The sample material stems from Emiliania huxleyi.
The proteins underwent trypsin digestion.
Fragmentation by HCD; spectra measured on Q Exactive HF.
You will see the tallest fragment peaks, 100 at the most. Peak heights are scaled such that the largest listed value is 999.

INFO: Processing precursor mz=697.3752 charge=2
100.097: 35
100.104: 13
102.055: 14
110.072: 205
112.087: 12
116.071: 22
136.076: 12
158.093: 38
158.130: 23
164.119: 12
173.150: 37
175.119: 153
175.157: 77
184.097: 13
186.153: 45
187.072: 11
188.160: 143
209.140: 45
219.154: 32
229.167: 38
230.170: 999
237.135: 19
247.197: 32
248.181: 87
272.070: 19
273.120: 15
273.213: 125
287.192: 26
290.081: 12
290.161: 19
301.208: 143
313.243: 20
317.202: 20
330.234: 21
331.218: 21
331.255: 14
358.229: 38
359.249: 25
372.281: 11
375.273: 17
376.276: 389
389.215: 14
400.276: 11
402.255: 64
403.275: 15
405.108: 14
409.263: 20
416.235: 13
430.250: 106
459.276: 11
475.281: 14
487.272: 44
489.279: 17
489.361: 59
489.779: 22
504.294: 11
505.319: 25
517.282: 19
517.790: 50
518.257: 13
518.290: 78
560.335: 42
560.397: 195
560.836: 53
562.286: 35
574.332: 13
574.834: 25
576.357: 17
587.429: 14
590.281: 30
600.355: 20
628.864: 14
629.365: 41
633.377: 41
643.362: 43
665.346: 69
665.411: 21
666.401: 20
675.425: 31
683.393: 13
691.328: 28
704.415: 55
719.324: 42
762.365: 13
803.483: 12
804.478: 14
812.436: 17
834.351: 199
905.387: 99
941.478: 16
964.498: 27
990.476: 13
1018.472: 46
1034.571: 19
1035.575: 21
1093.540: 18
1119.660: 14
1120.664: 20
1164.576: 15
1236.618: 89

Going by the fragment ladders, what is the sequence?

With a charge of 2+, the precursor at m/z 697.3752 amounts to 1392.736 Da as a neutral molecule.

y ladder as read from the C-terminus, with water plus a proton (19.018) as the base:
y1 376.276: +357.258 = K(+229.16)
y 675.425: +299.149 = a gap (could be L/I + W, in either order)
y 964.498: +289.073 = a gap (could be C(+57.02) + E, in either order)
y 1093.540: +129.042 = E
Taking the last y ion from MH+ leaves 300.20 = A with the terminal +229.16

b ions in order from the N-terminus, measured from a proton (1.007):
b1 301.208: +300.201 = A with the terminal +229.16
b2 430.250: +129.042 = E
b3 590.281: +160.031 = C(+57.02)
b4 719.324: +129.043 = E
b 1018.472: +299.148 = a gap (could be L/I + W, in either order)
From the final b ion to the full peptide (MH+, water subtracted): 357.26 = K(+229.16)

Sequence with mass gaps: [TMT6plex]-AEC[Carbamidomethyl]E<gap 299.148>K[TMT6plex].

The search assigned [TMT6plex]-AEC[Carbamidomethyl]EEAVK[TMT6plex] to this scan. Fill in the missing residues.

299.148 = EAV (calculated 299.148)
Its calculated mass is 1392.732 Da, and the precursor gives 1392.736.

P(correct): 90%
Fragment assignments: 102.06 imm. E, 230.17 tag ion, 273.21 a1+, 301.21 b1+, 359.25 y1-NH3+, 376.28 y1+, 402.26 a2+, 430.25 b2+, 562.29 a3+, 590.28 b3+, 675.43 y4+, 691.33 a4+, 719.32 b4+, 964.50 y6+, 990.48 a7+, 1018.47 b7+, 1093.54 y7+